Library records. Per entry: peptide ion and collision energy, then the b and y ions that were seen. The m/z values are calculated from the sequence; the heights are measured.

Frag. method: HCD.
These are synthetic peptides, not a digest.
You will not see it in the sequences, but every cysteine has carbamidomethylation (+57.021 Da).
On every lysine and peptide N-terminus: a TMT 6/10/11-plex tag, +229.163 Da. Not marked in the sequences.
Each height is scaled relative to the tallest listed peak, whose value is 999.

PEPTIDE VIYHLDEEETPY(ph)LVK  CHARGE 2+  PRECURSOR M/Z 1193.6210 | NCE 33
329.239 509 b1
376.276 999 y1
442.323 629 b2
475.344 250 y2
588.428 130 y3
605.386 529 b3
742.445 490 b4
855.529 240 b5
891.432 50 y12(2+)
899.911 20 b12(2+)
928.511 589 y5
956.453 20 b13(2+)
970.556 420 b6
972.963 30 y13(2+)
1029.558 230 y6
1099.599 120 b7
1158.601 60 y7
1228.641 110 b8
1287.644 50 y8
1357.684 170 b9
1416.686 80 y9
1458.731 130 b10
1531.713 110 y10
1644.797 50 y11
1781.856 70 y12
1911.898 30 b13
1944.919 30 y13

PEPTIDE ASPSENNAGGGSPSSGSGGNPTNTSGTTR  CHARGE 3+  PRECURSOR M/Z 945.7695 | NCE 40
175.119 559 y1
276.167 190 y2
301.207 400 b1
388.239 989 b2
434.236 180 y4
521.268 360 y5
572.324 390 b4
622.315 320 y6
701.367 589 b5
736.358 230 y7
815.410 430 b6
837.406 240 y8
929.453 509 b7
934.459 999 y9
1057.511 130 b9
1105.523 130 y11
1114.533 120 b10
1162.545 220 y12
1171.554 100 b11
1249.577 120 y13
1306.598 140 y14
1577.715 190 y17

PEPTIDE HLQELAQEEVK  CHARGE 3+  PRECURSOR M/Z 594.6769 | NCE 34
238.176 10 y2(2+)
304.690 240 b3(2+)
367.229 160 b1
369.211 999 b4(2+)
376.276 649 y1
425.753 460 b5(2+)
461.271 160 b6(2+)
475.344 460 y2
480.313 170 b2
525.301 70 b7(2+)
589.822 60 b8(2+)
604.387 430 y3
608.372 140 b3
733.429 360 y4
737.414 370 b4
850.498 190 b5
861.488 130 y5
921.536 210 b6
932.525 80 y6
1045.609 10 y7
1049.594 20 b7

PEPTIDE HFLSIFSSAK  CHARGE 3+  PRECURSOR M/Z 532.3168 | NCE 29
257.652 70 b2(2+)
267.676 20 y3(2+)
311.192 30 y4(2+)
314.194 200 b3(2+)
357.710 699 b4(2+)
367.229 140 b1
376.276 649 y1
414.252 170 b5(2+)
447.313 659 y2
487.787 70 b6(2+)
514.298 250 b2
534.345 679 y3
621.377 999 y4
627.382 240 b3
714.414 679 b4
768.445 559 y5
827.498 480 b5
974.566 90 b6

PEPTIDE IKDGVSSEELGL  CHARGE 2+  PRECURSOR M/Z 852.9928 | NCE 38
132.102 30 y1
189.123 60 y2
302.207 20 y3
343.254 40 b1
529.834 100 b6(2+)
573.350 120 b7(2+)
637.871 549 b8(2+)
700.512 20 b2
702.393 999 b9(2+)
758.935 160 b10(2+)
787.445 110 b11(2+)
815.539 70 b3
872.561 20 b4
971.629 30 b5
1058.661 20 b6
1145.693 20 b7
1274.736 40 b8
1362.731 10 y11
1403.778 30 b9

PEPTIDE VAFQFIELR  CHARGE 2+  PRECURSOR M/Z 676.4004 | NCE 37
175.119 589 y1
288.203 999 y2
329.239 460 b1
339.203 20 y5(2+)
400.276 330 b2
417.246 50 y3
530.330 60 y4
547.344 270 b3
675.403 639 b4
677.398 100 y5
805.457 120 y6
822.471 689 b5
935.555 270 b6
952.525 200 y7
1023.562 619 y8
1064.598 420 b7
1177.682 100 b8

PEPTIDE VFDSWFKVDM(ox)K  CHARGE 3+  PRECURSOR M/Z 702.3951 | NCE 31
329.239 400 b1
376.276 150 y1
476.307 100 b2
523.311 350 y2
547.836 50 y5(2+)
591.334 799 b3
621.370 50 y6(2+)
638.338 100 y3
678.366 100 b4
684.889 350 b7(2+)
734.424 250 b8(2+)
737.406 100 y4
757.926 500 y8(2+)
791.937 999 b9(2+)
815.439 50 y9(2+)
864.445 250 b5
865.455 100 b10(2+)
888.973 250 y10(2+)
1011.514 50 b6